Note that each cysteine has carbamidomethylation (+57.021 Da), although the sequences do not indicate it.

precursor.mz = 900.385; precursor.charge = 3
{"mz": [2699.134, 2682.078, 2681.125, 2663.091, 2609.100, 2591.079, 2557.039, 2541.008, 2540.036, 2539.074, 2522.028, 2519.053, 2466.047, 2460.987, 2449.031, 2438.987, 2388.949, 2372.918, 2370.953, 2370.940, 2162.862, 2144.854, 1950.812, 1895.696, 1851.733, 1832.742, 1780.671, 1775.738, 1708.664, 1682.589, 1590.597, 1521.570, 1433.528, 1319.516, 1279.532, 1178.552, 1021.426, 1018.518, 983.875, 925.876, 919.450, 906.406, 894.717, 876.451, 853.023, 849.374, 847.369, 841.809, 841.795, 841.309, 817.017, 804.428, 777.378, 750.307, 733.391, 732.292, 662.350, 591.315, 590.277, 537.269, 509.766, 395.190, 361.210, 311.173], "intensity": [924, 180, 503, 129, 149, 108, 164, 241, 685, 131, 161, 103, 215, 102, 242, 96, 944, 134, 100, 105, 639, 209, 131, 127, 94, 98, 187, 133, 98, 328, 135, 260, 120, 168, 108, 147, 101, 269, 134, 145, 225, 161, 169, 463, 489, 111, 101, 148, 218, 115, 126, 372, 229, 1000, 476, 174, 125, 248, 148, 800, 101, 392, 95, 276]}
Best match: AAPAPEPVADVCSDSD[-18.0106]NDGVCDNVDK (0.40); alternatively AAPAPEPVADVCSDS[-18.0106]DNDGVCDNVDK (0.30); alternatively AAPAPEPVADVCSD[-18.0106]SDNDGVCDNVDK (0.05); alternatively AAPAPEPVADVCS[-18.0106]DSDNDGVCDNVDK (0.05)
Measured neutral mass: 2698.133 Da
Fragment ions, taking the likeliest candidate:
361.210 y3
590.277 y5
750.307 y6
849.374 y7
906.406 y8
1021.426 y9
1319.516 y12
1521.570 y14
841.309 y15²⁺
1780.671 y16
1895.696 y17
983.875 y18²⁺
2162.862 y20
2388.949 y22
2557.039 y24
853.023 y24³⁺
311.173 b4
537.269 b6
733.391 b8
804.428 b9
919.450 b10
1018.518 b11
1178.552 b12
732.292 y6-H2O
2144.854 y20-H2O
2370.940 y22-H2O
2540.036 y24-NH3
1775.738 b18-H2O
1832.742 b19-H2O
2699.134 precursor
395.190 int PAPE
591.315 int PAPEPV
841.809 y15²⁺ iso1

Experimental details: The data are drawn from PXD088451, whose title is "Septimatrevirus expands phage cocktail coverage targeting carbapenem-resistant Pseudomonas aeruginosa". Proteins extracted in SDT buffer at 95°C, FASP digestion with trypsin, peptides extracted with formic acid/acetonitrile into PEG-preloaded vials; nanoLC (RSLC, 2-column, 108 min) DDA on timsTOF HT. Enzyme used for proteolysis: trypsin. Instrument for these spectra: timsTOF HT.